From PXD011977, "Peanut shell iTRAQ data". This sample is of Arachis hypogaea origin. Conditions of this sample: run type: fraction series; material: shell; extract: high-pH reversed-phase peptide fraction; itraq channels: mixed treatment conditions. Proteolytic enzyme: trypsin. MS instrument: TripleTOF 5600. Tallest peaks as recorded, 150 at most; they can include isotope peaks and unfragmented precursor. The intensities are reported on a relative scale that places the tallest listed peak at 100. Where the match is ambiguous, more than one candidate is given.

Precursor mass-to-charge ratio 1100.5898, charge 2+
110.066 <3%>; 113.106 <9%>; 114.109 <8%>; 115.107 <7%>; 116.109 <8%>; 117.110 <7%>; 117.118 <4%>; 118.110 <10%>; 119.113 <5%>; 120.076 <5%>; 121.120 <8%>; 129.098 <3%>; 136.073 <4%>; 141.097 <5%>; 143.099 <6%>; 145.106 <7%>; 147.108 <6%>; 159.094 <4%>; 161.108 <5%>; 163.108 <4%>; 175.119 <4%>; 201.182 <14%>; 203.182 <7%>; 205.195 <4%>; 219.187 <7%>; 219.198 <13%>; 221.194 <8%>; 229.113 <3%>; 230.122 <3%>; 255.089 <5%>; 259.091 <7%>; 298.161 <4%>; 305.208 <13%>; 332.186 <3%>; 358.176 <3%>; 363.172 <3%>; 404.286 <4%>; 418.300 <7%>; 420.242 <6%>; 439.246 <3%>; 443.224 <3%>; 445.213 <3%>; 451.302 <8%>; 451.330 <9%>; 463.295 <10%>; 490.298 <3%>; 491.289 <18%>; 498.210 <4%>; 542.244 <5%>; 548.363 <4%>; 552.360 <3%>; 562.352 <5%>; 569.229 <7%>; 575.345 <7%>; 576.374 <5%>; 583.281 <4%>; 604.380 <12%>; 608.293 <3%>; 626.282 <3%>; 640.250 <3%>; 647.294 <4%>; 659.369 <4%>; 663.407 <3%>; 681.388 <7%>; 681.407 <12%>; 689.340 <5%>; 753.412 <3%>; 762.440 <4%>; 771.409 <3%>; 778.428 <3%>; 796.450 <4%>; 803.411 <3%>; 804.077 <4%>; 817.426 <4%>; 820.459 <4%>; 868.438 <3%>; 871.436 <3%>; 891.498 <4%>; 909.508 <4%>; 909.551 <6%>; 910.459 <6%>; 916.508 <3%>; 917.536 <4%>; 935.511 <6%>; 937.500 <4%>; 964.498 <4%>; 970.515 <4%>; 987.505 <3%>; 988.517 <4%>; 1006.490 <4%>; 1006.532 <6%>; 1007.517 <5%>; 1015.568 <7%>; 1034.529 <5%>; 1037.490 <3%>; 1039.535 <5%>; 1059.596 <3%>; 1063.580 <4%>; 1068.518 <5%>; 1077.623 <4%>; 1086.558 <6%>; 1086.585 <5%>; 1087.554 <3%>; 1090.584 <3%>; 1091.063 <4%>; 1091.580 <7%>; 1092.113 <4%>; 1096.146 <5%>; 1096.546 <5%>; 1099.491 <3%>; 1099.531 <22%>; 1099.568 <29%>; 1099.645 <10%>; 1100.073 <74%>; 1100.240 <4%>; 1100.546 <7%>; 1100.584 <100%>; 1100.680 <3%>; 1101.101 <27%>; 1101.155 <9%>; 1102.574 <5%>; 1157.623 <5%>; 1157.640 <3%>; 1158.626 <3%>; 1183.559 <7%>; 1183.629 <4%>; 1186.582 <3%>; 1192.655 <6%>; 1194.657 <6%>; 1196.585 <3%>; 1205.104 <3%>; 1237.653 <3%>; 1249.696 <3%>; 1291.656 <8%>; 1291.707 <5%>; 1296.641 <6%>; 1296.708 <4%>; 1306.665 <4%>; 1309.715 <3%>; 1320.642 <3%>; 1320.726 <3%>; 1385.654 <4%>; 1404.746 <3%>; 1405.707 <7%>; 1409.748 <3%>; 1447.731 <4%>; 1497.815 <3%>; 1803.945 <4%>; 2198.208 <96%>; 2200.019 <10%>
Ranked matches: {"(itraq8)-WIGTEDWVTDIEK(itraq8)": "50%", "(itraq8)-WIGTEDWVTDLEK(itraq8)": "50%"}
Observed mass: 2199.165 Da
Peak identities for the first candidate: reporter (113.106) | reporter (114.109) | reporter (115.107) | reporter (116.109) | reporter (117.110) | reporter (117.118) | reporter (118.110) | reporter (119.113) | reporter (121.120) | immonium W (159.094) | a1 (463.295) | b1 (491.289) | y2-H2O (562.352) | a2 (576.374) | b2 (604.380) | b4 (762.440) | b5 (891.498) | y5 (909.508) | b6-H2O (988.517) | b6 (1006.532) | precursor-H2O++ (1091.580) | precursor++ (1100.584) | y7 (1194.657) | b8 (1291.656) | y8-H2O (1291.707) | y8 (1309.715)